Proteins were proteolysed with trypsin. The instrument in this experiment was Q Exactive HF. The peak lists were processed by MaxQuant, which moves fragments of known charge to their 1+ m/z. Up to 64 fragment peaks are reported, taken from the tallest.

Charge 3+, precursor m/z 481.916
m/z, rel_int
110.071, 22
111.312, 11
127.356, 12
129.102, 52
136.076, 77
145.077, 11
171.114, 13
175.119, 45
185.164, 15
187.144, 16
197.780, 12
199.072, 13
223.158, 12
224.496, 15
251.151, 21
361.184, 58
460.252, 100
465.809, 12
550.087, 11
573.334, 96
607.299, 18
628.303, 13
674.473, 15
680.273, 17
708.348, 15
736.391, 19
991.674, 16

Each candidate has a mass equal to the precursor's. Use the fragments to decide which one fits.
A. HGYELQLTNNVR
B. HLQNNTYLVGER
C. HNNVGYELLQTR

Chosen: B (HLQNNTYLVGER). b and y ions that find a matching peak: 1 for A, 8 for B and 1 for C.

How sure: almost certain
Annotated peaks:
175.12	y1+
361.18	y3+
460.25	y4+
573.33	y5+
736.39	y6+
251.15	b2+
607.30	b5+
708.35	b6+
223.16	a2+
110.07	imm H
136.08	imm Y